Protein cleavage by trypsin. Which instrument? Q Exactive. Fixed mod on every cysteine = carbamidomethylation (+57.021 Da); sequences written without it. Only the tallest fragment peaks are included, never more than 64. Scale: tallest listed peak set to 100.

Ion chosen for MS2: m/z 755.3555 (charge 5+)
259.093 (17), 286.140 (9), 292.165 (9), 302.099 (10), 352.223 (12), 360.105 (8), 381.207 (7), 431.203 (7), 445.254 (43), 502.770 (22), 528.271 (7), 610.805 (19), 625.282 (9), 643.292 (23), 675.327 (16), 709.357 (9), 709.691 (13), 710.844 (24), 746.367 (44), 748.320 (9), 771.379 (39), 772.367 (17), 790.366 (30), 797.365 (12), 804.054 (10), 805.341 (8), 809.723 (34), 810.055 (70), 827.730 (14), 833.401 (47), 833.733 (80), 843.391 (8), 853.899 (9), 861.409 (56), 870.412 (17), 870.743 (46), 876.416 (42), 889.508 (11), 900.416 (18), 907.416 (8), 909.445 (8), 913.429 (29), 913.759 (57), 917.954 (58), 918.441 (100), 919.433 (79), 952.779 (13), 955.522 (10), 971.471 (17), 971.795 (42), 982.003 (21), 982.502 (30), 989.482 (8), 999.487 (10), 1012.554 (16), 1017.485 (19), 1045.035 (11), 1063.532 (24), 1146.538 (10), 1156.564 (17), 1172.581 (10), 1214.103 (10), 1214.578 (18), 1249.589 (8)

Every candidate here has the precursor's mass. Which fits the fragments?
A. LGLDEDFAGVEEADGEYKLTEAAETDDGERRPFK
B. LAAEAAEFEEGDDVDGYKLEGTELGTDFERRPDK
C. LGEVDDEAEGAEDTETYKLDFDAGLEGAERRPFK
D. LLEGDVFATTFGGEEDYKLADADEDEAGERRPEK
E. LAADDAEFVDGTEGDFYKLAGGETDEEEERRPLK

LGLDEDFAGVEEADGEYKLTEAAETDDGERRPFK, listed as A.

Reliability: secure
Peak annotations:
mz,ion
259.09,EE internal
286.14,GLD internal
292.17,YK internal
302.10,DGE internal
352.22,y5^2+
360.11,DED internal
445.25,y7^2+
502.77,y8^2+
528.27,b5
610.81,y10^2+
625.28,b6-H2O
643.29,b6
675.33,y11^2+
709.36,y18^3+
709.69,y18^3+ iso1
710.84,y12^2+
746.37,y13^2+
771.38,y20^3+
790.37,b7
809.72,y21^3+
810.06,y21^3+ iso1
833.40,y22^3+
833.73,y22^3+ iso1
843.39,b8-H2O
861.41,b8
876.42,y23^3+
889.51,y7
900.42,b9-H2O
909.45,y16-NH3^2+
917.95,y16^2+
919.43,y24^3+
971.47,y26^3+
982.00,y17^2+
982.50,y17^2+ iso1
999.49,b10-H2O
1017.49,b10
1063.53,y18^2+
1146.54,b11
1156.56,y20^2+
1249.59,y22^2+